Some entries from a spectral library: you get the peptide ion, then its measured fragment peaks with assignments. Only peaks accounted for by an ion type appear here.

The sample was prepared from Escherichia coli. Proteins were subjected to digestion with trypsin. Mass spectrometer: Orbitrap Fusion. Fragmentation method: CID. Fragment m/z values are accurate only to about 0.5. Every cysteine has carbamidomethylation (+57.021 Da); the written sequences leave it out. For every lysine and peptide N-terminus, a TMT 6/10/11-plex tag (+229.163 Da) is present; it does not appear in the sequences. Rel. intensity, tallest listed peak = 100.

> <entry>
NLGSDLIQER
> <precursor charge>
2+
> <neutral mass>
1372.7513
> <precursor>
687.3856
       m/z  intensity        Ion
     344.2       16.3         b1
     429.3        6.3         a2
     457.3       11.6         b2
     658.3      100.0         y5
     659.4       14.4     y5 13C
     678.7       68.9 prec-H2O 2+
     716.3       84.2         b5
     829.4       25.8         b6
     917.4       29.7         y8
     942.5       27.2         b7
    1030.5       21.5         y9
    1070.6       10.4         b8
    1199.7       24.3         b9
Estimated confidence: confident, 99%

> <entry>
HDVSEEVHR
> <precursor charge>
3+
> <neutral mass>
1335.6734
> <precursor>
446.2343
       m/z  intensity        Ion
     175.1       25.7         y1
     241.5       33.0      b2 2+
     261.6       12.3  y4-H2O 2+
     291.2       59.3      b3 2+
     312.1       35.1         y2
     334.7       44.4      b4 2+
     335.4       11.7      y5 2+
     367.1       20.7         b1
     378.8       58.1      y6 2+
     390.2       34.5  b5-H2O 2+
     399.2       31.0      b5 2+
     411.2       64.1         y3
     412.2       12.9     y3 13C
     428.3       80.7      y7 2+
     440.2       68.8 prec-H2O 3+
     463.7       49.5      b6 2+
     540.2       55.4         y4
     541.1       13.2     y4 13C
     581.4       80.3 b3 or b8 2+
     668.3       16.2         b4
     669.2       49.8         y5
     738.3       12.9     y6-H2O
     756.3      100.0         y6
     757.4       35.0     y6 13C
Estimated confidence: confident, 99%

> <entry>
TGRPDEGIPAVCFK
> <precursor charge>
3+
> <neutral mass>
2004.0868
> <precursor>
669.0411
       m/z  intensity        Ion
     376.2       31.9         y1
     378.7       87.6      b5 2+
     471.9       40.8      b7 2+
     475.8       56.3      y6 2+
     523.4       56.9 y2 or y7-H2O 2+
     528.5       87.7      b8 2+
     577.0       28.3      b9 2+
     612.4       78.4     b10 2+
     662.1       40.4     b11 2+
     683.3       84.2         y3
     684.3       16.9     y3 13C
     741.8       22.1     b12 2+
     782.4       35.7         y4
     853.4       20.0         y5
     950.5      100.0         y6
     951.5       31.3     y6 13C
    1055.5       66.7         b8
    1056.5       18.2     b8 13C
    1249.6       31.1         y9
Estimated confidence: confident, 99%

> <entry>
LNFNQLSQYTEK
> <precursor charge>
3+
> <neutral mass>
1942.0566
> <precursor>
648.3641
       m/z  intensity        Ion
     376.3       38.3         y1
     480.3       11.1      b6 2+
     505.3       20.0         y2
     604.3       19.6         b3
     606.3       28.3         y3
     669.5       48.5      b9 2+
     718.2      100.0         b4
     720.3       28.7     b10 2+
     846.4        8.9         b5
     959.5        7.4         b6
Estimated confidence: confident, 99%

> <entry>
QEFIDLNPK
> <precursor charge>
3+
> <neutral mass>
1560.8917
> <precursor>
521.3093
       m/z  intensity        Ion
     237.2       23.8      y2 2+
     374.2       10.7      b4 2+
     376.2       26.9         y1
     431.7       17.5      b5 2+
     465.0       12.5      y6 2+
     473.3      100.0         y2
     474.4       22.9     y2 13C
     488.3       73.9      b6 2+
     515.4       80.0 prec-H2O 3+
     545.3       28.6      b7 2+
     587.2       18.2         y3
     634.3       14.1         b3
     747.4       23.6         b4
     862.4       44.2         b5
     863.4       13.5     b5 13C
     975.4       14.6         b6
Estimated confidence: confident, 99%